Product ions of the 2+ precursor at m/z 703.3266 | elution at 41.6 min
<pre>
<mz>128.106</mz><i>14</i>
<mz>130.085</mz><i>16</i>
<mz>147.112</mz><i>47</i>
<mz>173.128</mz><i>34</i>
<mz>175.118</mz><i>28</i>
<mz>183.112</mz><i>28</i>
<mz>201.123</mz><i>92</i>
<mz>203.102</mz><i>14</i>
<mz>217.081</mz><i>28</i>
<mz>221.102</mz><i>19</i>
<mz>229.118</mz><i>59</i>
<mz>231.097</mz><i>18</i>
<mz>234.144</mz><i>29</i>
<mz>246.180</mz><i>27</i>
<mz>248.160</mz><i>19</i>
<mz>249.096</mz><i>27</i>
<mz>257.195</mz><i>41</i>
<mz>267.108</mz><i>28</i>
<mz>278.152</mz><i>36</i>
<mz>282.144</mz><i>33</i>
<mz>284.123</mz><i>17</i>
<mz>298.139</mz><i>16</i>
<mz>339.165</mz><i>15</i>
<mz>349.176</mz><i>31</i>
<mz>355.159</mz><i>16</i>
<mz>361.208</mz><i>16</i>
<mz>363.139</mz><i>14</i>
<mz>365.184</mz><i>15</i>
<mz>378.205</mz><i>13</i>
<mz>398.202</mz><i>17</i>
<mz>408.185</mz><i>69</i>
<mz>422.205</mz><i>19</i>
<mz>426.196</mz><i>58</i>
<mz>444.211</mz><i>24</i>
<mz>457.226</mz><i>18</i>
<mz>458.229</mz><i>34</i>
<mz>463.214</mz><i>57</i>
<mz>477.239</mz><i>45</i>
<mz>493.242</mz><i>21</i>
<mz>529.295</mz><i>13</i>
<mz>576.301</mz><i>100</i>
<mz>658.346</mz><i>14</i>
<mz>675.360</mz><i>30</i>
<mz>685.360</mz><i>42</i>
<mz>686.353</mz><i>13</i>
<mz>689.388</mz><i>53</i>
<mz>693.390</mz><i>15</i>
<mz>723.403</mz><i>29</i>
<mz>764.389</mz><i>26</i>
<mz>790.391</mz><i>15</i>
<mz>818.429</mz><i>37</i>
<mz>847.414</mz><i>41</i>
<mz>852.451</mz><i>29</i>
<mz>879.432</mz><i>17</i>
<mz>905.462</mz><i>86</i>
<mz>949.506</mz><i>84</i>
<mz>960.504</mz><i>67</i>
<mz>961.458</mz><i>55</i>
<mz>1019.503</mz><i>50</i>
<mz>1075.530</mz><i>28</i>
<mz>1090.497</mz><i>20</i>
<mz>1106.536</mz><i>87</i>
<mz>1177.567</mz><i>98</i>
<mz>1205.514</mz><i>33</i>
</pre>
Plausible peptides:
1. VTDENGDVLNDSK [0.99]
Precursor mass error: +1.3 ppm
Matched intensity: 27%
Backbone bonds with an ion: 10 of 12
From protein: ERAP1-like C-terminal domain-containing protein (g.27941, A0A1B6FS89)
Location: 81-93
Observed mass: 1404.639 Da
Explained peaks: 576.30 (y5); 201.12 (b2); 463.21 (y4); 961.46 (y9); 147.11 (y1); 847.41 (y8); 173.13 (a2); 1205.51 (y11); 675.36 (y6); 234.14 (y2); 183.11 (b2-H2O); 1090.50 (y10); 298.14 (b3-H2O); 130.09 (y1-NH3); 790.39 (y7)

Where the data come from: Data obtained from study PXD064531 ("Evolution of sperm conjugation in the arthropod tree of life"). Sample details: organism: Cuerna striata; material: spermatostyles (pooled from several males); extract: SDS-PAGE gel slice, in-gel tryptic digest; fraction: gel slice 2. Proteins were cut into peptides with trypsin. What were the spectra measured on? Orbitrap Fusion Lumos.